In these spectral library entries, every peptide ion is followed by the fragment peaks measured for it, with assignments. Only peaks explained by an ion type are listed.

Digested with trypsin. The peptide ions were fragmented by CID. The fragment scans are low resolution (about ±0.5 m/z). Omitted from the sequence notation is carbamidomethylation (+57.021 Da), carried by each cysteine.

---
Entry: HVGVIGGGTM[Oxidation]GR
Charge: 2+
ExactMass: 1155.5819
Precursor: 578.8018
peaks:
  209.13: 9  # a2
  237.06: 31  # b2
  276.14: 6  # b3-H2O
  294.14: 4  # b3
  393.27: 21  # b4
  506.16: 15  # b5
  537.43: 7  # y5
  563.51: 10  # b6
  570.02: 19  # precursor-H2O^2
  594.45: 11  # y6
  651.48: 26  # y7
  652.40: 6  # y7 M+1
  764.41: 47  # y8
  765.55: 6  # y8 M+1
  863.42: 7  # y9
  920.53: 100  # y10
  921.44: 26  # y10 M+1
  1019.68: 12  # y11
Match confidence: 99%

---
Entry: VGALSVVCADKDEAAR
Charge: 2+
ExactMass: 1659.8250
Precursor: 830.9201
peaks:
  410.31: 6  # b5-H2O
  446.31: 27  # y4
  561.37: 14  # y5
  617.67: 10  # y11^2
  661.00: 22  # y12^2
  689.46: 49  # y6
  717.64: 9  # y13^2
  752.97: 11  # y14^2
  781.38: 22  # y15^2
  804.45: 33  # y7
  875.59: 30  # y8
  1018.60: 6  # y9-NH3
  1035.52: 77  # y9
  1036.52: 21  # y9 M+1
  1134.58: 100  # y10
  1135.68: 36  # y10 M+1
  1233.61: 22  # y11
  1234.58: 8  # y11 M+1
  1320.69: 35  # y12
  1321.74: 14  # y12 M+1
  1344.70: 10  # b13
Match confidence: 99%